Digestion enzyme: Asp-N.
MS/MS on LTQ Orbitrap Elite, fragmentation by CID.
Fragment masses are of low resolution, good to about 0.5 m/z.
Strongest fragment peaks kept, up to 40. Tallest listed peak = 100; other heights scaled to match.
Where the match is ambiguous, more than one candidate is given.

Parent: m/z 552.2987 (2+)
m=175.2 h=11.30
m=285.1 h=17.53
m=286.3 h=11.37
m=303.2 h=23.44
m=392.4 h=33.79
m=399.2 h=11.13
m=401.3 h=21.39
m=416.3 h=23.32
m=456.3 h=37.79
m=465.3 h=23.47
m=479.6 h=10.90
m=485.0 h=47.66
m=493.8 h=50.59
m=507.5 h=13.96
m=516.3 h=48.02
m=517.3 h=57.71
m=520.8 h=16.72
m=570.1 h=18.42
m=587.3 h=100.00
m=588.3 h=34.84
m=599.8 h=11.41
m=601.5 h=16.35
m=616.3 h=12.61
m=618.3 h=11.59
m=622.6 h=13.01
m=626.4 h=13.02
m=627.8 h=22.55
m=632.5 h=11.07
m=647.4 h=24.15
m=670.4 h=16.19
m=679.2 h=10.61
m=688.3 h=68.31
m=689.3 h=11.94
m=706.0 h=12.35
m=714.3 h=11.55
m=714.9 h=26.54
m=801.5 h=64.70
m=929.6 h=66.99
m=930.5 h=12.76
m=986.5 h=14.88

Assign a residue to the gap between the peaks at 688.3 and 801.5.
Here the gap is 113.2, a match for leucine or isoleucine (L/I) with its residue mass of 113.1.

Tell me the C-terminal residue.
V, that is, valine.

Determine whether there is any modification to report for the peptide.
None to report.

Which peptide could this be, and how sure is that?
DRMLATLQGV - 99%

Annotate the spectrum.
y2 +GV 175.2, y3 +Q 303.2, y4 +L 416.3, y5 +T 517.3, y6 +A 588.3, b4 516.3, b5 +A 587.3, b6 +T 688.3, b7 +L 801.5, b7 2+ 401.3, b8 +Q 929.6, b8 2+ 465.3, b9 +G 986.5, b9 2+ 493.8, y3-H2O 285.1, y4-NH3 399.2, b6-H2O 670.4, b6 isotope 689.3, b8 isotope 930.5

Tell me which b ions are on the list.
b4, b5, b6, b7, b8 and b9.

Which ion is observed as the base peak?
For m/z 587.3, the assignment is b5: the first 5 residues (DRMLA), charge 1+.

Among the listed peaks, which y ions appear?
y2, y3, y4, y5 and y6.

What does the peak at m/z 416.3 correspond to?
The annotation at m/z 416.3 is y4, which stands for the last 4 residues (LQGV), charge 1+.